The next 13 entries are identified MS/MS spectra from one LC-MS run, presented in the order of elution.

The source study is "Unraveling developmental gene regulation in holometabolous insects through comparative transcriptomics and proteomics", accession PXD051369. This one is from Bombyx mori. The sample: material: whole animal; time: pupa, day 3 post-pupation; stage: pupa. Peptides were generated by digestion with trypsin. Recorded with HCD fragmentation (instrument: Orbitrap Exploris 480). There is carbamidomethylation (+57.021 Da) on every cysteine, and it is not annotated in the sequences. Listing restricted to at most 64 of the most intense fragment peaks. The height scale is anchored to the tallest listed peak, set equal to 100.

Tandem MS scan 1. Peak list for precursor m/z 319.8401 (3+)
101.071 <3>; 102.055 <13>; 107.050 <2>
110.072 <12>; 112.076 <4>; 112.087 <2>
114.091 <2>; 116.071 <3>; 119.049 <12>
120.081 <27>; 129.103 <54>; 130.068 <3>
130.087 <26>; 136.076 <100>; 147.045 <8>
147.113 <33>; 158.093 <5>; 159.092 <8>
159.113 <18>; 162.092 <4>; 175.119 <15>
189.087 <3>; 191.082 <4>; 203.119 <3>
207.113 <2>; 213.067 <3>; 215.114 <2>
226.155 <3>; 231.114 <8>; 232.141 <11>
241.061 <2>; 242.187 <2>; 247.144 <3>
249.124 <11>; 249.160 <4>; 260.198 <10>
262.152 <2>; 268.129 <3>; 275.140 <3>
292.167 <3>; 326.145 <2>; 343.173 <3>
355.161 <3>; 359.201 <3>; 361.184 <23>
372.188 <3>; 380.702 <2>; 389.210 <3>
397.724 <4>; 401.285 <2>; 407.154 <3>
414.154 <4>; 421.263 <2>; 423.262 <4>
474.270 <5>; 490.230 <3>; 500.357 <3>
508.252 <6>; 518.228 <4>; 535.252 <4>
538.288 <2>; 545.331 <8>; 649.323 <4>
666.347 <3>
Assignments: immonium Q at 101.071, y1-H2O at 129.103, y1-NH3 at 130.087, immonium Y at 136.076, y1 at 147.113, y2-H2O at 242.187, y2 at 260.198, b4++ at 268.129, b2-NH3 at 275.140, b2 at 292.167, internal KQD at 372.188, y6-NH3++ at 389.210, y6++ at 397.724, y3 at 423.262, b4-NH3 at 518.228, b4 at 535.252, y4 at 538.288, y5-NH3 at 649.323, y5 at 666.347
Assignment: YKQDYIK 99%
Bond coverage: 6 of 6
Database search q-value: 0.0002
Observed mass: 956.498 Da

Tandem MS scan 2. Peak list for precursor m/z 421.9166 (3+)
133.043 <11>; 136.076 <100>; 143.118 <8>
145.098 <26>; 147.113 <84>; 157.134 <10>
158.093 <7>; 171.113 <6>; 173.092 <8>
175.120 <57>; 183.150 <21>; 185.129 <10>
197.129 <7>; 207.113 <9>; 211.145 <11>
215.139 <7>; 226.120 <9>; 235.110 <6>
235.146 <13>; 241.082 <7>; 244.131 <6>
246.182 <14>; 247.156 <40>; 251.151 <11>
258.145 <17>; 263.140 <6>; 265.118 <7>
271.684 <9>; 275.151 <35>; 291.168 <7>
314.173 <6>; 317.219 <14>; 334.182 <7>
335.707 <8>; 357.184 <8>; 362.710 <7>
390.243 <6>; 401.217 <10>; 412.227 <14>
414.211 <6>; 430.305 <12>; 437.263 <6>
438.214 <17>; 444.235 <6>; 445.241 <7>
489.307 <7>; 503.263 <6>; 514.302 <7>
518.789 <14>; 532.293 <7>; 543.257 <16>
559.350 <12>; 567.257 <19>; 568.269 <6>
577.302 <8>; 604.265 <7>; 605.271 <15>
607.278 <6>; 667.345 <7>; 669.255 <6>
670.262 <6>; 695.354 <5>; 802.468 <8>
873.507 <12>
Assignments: immonium Y at 136.076, y1 at 147.113, b2-NH3 at 211.145, y2 at 246.182, internal EIA at 314.173, y3 at 317.219, y6-NH3++ at 335.707, y4 at 430.305, y9++ at 518.789, y5 at 559.350, b5 at 577.302, y7 at 802.468, y8 at 873.507
Assignment: KVYADKEIAVK 99%
Bond coverage: 9 of 10
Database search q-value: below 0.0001
Observed mass: 1262.728 Da

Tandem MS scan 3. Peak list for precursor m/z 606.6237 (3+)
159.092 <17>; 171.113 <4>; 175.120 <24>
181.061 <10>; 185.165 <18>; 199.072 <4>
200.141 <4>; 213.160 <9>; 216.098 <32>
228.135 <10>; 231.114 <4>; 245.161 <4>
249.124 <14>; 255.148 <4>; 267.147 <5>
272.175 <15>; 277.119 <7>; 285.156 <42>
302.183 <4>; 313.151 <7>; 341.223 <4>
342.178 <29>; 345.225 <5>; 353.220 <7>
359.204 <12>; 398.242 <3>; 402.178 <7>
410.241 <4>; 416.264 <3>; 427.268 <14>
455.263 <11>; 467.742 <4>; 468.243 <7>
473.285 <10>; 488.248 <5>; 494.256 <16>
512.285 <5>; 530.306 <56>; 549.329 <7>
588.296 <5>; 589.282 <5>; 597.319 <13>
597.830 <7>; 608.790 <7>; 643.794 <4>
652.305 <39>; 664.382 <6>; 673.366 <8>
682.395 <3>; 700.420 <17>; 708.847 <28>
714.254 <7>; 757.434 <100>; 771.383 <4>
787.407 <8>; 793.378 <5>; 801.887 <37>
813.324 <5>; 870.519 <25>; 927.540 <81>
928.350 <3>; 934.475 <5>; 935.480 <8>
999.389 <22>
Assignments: immonium W at 159.092, y1 at 175.120, b2-NH3 at 199.072, b2 at 216.098, y2-NH3 at 255.148, y2 at 272.175, b3 at 402.178, y9++ at 494.256, y11++ at 608.790, y12-NH3++ at 643.794, y12++ at 652.305, y13++ at 708.847, y14-NH3++ at 793.378, y14++ at 801.887
Assignment: SQWISNDNTEGSARPR 90%
Bond coverage: 7 of 15
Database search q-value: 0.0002
Observed mass: 1816.849 Da
Probably co-isolated: EFFNGKEPSR, 2+, precursor 605.80. Ions: b2 at 277.119, y3 at 359.204, y4 at 488.248, y6 at 673.366, y7 at 787.407, y8 at 934.475

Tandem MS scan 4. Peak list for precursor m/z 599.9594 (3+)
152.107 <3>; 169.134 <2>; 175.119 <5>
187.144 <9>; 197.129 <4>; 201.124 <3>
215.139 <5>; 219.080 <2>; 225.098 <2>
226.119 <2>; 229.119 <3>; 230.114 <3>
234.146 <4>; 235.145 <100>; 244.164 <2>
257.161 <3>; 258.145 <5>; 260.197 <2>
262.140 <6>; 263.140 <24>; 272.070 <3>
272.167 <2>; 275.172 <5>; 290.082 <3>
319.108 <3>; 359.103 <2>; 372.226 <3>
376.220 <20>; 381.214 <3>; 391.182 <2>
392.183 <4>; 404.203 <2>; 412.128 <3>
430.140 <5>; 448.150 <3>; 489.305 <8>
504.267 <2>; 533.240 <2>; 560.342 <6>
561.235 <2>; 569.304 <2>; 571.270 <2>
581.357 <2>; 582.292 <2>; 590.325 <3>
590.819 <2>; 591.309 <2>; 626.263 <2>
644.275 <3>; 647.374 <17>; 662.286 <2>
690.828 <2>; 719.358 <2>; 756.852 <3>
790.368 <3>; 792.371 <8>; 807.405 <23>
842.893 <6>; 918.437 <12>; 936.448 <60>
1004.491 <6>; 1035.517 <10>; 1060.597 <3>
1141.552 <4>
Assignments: a2 at 187.144, b2-H2O at 197.129, b2 at 215.139, y2 at 262.140, y3 at 391.182, y4 at 504.267, y12-NH3++ at 690.828, y6 at 719.358, y13++ at 756.852, y14++ at 792.371, y15++ at 842.893, y9 at 1004.491, y10 at 1141.552
Assignment: LTADQQHGEVTNLEDK 90%
Bond coverage: 9 of 15
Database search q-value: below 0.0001
Observed mass: 1796.856 Da

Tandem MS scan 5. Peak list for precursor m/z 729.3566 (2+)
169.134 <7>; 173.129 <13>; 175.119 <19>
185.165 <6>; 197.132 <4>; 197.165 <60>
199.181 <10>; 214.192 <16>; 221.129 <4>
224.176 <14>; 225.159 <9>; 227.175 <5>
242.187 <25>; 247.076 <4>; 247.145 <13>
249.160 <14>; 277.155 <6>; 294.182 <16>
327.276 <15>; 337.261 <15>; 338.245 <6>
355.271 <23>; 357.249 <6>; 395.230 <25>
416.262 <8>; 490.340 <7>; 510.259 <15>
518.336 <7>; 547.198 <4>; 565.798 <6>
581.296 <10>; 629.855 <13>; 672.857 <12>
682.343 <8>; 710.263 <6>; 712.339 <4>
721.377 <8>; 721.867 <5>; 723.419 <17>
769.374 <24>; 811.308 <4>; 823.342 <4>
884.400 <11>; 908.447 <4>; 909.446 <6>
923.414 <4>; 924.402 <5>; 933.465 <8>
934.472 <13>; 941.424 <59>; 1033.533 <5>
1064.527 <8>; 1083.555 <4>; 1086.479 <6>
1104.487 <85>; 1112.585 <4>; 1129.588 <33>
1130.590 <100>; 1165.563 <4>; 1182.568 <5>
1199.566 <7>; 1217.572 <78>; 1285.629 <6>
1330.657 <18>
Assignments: y1 at 175.119, a2 at 249.160, b2 at 277.155, y9 at 908.447, b11 at 1182.568
Assignment: LYCIQTSAGTSTR 90%
Bond coverage: 4 of 12
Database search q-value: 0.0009
Observed mass: 1456.699 Da

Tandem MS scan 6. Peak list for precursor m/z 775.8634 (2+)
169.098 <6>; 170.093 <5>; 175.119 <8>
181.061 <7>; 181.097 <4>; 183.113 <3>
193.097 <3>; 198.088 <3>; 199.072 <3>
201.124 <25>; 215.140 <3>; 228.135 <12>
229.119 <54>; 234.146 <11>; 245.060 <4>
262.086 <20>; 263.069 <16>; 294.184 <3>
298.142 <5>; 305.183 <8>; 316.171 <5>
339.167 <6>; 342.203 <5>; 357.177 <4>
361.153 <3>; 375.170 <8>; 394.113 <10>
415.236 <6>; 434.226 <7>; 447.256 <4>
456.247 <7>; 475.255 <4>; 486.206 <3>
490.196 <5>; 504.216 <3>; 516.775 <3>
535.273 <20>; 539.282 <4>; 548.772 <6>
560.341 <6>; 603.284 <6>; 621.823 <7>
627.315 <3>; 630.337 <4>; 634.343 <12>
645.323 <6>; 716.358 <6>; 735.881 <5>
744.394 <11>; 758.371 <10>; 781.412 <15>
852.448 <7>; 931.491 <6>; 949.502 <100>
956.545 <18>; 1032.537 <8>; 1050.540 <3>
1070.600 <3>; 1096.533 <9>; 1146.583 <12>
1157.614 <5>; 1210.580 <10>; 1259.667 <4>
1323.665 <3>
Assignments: b2-CH4SO at 199.072, b2-H2O at 245.060, b2 at 263.069, b3 at 394.113, y4 at 447.256, y5 at 560.341, y9 at 956.545, y10 at 1070.600, y11 at 1157.614
Assignment: M[Oxidation]DMSNPEAVLQATK 90%
Bond coverage: 6 of 13
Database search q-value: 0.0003
Observed mass: 1549.712 Da
Probably co-isolated: VEINM[Oxidation]PAFVTEASK, 2+, precursor 776.39. Ions: b2 at 229.119, y2 at 234.146, y3 at 305.183, b3 at 342.203, y4 at 434.226, b4 at 456.247, y5 at 535.273, b5 at 603.284, y6 at 634.343, y7 at 781.412, y8 at 852.448, y9 at 949.502, y10 at 1096.533, y11 at 1210.580, y12 at 1323.665

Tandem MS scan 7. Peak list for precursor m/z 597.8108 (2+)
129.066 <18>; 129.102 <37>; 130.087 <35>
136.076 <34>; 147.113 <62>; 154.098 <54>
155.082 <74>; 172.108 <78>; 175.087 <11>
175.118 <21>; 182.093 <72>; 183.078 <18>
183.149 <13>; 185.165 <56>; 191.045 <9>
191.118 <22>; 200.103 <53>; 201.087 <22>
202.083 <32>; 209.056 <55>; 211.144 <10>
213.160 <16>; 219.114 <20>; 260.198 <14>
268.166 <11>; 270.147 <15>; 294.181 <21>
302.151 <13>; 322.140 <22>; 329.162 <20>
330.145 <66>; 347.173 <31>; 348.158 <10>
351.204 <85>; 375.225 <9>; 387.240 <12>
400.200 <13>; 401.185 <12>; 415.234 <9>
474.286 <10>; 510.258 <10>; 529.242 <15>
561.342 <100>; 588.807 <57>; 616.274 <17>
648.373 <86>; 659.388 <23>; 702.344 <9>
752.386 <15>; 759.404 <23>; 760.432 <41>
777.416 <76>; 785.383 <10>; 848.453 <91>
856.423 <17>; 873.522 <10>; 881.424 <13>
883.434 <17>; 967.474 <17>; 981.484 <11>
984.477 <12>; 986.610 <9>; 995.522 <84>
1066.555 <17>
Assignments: y1-H2O at 129.102, y1-NH3 at 130.087, y1 at 147.113, a2 at 172.108, b2-H2O at 182.093, b2-NH3 at 183.078, internal PI-CO at 183.149, internal AF-CO at 191.118, b2 at 200.103, internal AE at 201.087, internal PI at 211.144, internal AF at 219.114, internal PIG at 268.166, y2 at 294.181, b3-H2O at 329.162, b3-NH3 at 330.145, b3 at 347.173, internal FAE at 348.158, y3 at 351.204, b4-H2O at 400.200, b4-NH3 at 401.185, internal PIGF at 415.234, b5-H2O at 529.242, y5 at 561.342, precursor-H2O++ at 588.807, b6-H2O at 616.274, y6 at 648.373, y7-H2O at 759.404, y7 at 777.416, y8 at 848.453, b9-H2O at 883.434, y9 at 995.522, y10 at 1066.555
Assignment: QAFAESPIGFK 99%
Bond coverage: 9 of 10
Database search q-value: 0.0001
Observed mass: 1193.607 Da

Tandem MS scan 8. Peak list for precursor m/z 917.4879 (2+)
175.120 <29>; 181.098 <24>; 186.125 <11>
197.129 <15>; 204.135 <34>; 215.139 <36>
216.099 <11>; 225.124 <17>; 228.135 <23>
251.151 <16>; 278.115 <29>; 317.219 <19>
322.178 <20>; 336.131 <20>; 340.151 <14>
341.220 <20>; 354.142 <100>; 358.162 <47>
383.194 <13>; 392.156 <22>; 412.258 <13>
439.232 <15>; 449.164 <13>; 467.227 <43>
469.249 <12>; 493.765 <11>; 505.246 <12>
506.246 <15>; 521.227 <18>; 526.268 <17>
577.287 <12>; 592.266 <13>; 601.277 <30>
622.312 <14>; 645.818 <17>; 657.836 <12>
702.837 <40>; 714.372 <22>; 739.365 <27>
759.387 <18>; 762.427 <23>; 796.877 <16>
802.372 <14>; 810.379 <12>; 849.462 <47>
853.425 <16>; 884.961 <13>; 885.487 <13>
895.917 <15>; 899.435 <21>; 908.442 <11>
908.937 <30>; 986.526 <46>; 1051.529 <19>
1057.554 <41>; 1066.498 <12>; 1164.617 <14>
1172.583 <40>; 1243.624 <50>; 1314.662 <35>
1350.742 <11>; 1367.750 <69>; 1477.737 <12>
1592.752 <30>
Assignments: y2-H2O at 186.125, y2 at 204.135, y3 at 317.219, b3-H2O at 336.131, internal NLI at 341.220, b3 at 354.142, a4 at 439.232, b4 at 467.227, b11++ at 645.818, b12++ at 702.837, b13++ at 759.387, y12 at 1367.750
Assignment: SEHLPTHFNLNNLIGK 90%
Bond coverage: 6 of 15
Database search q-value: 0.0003
Observed mass: 1832.961 Da

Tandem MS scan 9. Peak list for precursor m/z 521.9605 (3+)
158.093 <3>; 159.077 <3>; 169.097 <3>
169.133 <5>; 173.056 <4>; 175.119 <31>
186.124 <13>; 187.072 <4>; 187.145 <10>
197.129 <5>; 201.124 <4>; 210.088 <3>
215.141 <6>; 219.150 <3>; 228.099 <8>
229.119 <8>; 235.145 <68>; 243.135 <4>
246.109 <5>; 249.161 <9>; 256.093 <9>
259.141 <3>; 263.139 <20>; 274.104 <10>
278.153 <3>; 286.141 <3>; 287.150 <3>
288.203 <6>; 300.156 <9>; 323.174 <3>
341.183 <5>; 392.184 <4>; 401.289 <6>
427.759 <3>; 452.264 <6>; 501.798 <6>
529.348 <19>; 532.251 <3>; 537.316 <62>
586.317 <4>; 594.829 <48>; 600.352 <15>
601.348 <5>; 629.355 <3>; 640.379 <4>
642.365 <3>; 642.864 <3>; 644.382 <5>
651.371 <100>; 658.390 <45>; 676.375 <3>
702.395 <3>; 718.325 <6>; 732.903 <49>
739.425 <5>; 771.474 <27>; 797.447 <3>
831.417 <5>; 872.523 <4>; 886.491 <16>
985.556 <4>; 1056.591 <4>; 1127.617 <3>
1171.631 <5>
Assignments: y1-NH3 at 158.093, internal DA-CO at 159.077, y1 at 175.119, y3-H2O++ at 186.124, internal DA at 187.072, internal LT-CO at 187.145, internal LT-H2O at 197.129, internal LD-CO at 201.124, internal LT at 215.141, internal LD at 229.119, a2 at 235.145, y2-NH3 at 259.141, b2 at 263.139, internal DAV at 286.141, internal LDA at 300.156, internal YLD at 392.184, y7++ at 452.264, y8++ at 501.798, y9++ at 537.316, y10-NH3++ at 586.317, y10++ at 594.829, y5 at 600.352, y11-H2O++ at 642.365, y11-NH3++ at 642.864, y11++ at 651.371, y12++ at 732.903, y6-NH3 at 739.425, y7-NH3 at 886.491, y8-NH3 at 985.556, y9-NH3 at 1056.591, y10-NH3 at 1171.631
Assignment: VYLDAVFRPNLTR 99%
Bond coverage: 8 of 12
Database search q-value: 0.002
Observed mass: 1562.860 Da

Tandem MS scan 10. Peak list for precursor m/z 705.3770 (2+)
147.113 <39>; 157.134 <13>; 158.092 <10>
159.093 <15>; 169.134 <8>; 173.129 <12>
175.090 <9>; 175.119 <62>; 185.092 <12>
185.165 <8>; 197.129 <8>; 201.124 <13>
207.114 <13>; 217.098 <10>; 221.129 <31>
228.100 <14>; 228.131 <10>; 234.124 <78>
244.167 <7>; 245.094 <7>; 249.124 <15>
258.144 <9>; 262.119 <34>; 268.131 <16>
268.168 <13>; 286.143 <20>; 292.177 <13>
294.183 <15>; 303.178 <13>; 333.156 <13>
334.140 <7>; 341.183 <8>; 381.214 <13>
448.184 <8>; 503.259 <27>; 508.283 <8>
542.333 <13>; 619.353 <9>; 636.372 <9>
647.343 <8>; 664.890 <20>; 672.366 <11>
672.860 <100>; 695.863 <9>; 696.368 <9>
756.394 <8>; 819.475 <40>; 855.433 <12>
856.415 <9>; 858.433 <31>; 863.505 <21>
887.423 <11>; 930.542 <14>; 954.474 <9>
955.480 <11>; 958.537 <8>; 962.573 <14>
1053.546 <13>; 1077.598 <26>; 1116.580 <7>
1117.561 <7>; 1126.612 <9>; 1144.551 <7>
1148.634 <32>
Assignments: y1 at 147.113, a2 at 234.124, b2-NH3 at 245.094, b2 at 262.119, internal ADV at 286.143, y2 at 294.183, b3 at 333.156, internal FAD at 334.140, b4 at 448.184, y4 at 508.283, y5-NH3 at 619.353, y5 at 636.372, precursor-H2O++ at 696.368, y7 at 863.505, y8 at 962.573, y9 at 1077.598, b10 at 1116.580, y10 at 1148.634
Assignment: NFADVNLKDVFK 99%
Bond coverage: 8 of 11
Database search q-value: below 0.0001
Observed mass: 1408.739 Da

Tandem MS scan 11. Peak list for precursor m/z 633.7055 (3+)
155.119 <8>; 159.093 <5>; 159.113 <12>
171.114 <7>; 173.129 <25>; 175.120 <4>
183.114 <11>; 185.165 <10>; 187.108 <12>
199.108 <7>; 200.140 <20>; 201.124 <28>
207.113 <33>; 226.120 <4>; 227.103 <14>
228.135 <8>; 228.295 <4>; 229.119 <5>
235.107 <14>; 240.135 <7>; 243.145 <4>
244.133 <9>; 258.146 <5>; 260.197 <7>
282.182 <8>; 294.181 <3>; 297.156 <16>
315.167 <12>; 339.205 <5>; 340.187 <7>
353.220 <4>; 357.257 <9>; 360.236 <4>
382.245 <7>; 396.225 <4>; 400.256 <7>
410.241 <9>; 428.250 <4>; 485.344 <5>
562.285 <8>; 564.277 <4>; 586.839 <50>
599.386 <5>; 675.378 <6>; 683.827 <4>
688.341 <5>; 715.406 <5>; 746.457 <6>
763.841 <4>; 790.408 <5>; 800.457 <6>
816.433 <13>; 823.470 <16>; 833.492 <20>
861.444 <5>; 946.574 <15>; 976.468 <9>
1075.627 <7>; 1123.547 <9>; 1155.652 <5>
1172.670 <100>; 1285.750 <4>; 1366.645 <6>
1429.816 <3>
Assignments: internal SV-CO at 159.113, internal GL at 171.114, a2 at 173.129, b2-H2O at 183.114, internal SV at 187.108, internal PE-CO at 199.108, b2 at 201.124, internal SF-CO at 207.113, internal PE at 227.103, internal SF at 235.107, internal LGS-H2O at 240.135, internal NK at 243.145, internal LGS at 258.146, y2 at 260.197, b3-H2O at 282.182, internal GLGS at 315.167, b4-H2O at 339.205, internal IPE at 340.187, y3 at 357.257, y4 at 485.344, y10++ at 586.839, y5 at 599.386, y13++ at 715.406, y6 at 746.457, y15++ at 800.457, y7 at 833.492, y8 at 946.574, y9 at 1075.627, y10-NH3 at 1155.652, y10 at 1172.670, y11 at 1285.750, y13 at 1429.816
Assignment: LSVGLGSIPELSFNKPIK 99%
Bond coverage: 13 of 17
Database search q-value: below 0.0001
Observed mass: 1898.095 Da
Probably co-isolated: NLFCGWFDADLSDKGR, 3+, precursor 634.29. Ions: y1 at 175.120, b2 at 228.135, y3 at 360.236, y6 at 675.378, y7 at 790.408, y8 at 861.444, y9 at 976.468, y10 at 1123.547, y12 at 1366.645

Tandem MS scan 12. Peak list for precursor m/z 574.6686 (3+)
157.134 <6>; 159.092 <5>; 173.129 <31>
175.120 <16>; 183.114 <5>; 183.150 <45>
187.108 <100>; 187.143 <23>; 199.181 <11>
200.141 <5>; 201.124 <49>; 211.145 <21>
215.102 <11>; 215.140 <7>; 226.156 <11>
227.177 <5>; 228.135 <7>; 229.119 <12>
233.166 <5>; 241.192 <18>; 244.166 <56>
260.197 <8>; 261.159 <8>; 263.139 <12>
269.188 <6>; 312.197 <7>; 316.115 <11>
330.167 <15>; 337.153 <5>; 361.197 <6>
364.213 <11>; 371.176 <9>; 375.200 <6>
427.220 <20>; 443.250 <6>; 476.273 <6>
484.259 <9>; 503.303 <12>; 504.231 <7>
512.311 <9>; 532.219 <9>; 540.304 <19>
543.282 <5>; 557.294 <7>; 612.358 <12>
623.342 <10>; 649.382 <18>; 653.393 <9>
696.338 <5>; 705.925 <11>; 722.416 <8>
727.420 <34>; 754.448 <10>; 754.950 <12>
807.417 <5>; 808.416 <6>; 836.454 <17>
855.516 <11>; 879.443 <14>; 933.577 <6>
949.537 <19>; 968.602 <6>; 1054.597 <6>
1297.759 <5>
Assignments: a2 at 187.108, b2 at 215.102, y2-H2O at 226.156, y2 at 244.166, internal ITD at 330.167, y6++ at 364.213, internal PIC at 371.176, internal PITD at 427.220, internal ITDL at 443.250, internal PICI at 484.259, y13+++ at 503.303, internal PITDL at 540.304, y11++ at 649.382, internal PITDLI at 653.393, y12++ at 705.925, y6 at 727.420, y13++ at 754.448, y13++ iso1 at 754.950, y7 at 855.516, y8 at 968.602, y11 at 1297.759
Assignment: DVPITDLIKPICIPK 99%
Bond coverage: 7 of 14
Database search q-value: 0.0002
Observed mass: 1720.984 Da

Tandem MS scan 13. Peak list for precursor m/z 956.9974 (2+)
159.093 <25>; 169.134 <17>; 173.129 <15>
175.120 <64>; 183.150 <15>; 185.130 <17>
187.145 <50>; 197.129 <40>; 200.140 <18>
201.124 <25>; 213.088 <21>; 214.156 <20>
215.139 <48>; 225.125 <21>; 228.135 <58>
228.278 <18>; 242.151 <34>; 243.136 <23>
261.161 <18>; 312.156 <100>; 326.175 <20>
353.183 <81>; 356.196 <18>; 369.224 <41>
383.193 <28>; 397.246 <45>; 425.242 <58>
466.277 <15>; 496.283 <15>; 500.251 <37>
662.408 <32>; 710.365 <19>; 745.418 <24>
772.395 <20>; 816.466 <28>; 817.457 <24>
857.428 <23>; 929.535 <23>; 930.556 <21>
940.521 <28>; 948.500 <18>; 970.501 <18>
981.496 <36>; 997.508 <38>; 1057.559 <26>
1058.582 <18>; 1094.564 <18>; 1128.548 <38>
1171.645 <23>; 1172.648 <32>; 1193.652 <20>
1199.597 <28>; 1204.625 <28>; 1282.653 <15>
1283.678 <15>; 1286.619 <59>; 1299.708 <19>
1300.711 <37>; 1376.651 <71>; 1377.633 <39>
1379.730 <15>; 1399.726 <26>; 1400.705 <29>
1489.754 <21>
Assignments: y1 at 175.120, a2 at 215.139, b2-H2O at 225.125, b2 at 243.136, b4-H2O at 383.193, b5-H2O at 496.283, y6 at 662.408, precursor-NH3++ at 948.500, y9 at 997.508, y10 at 1128.548, y11 at 1199.597, y12 at 1286.619, y13 at 1399.726
Assignment: ELASLLSAMGYDGLFLGR 90%
Bond coverage: 8 of 17
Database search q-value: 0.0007
Observed mass: 1911.980 Da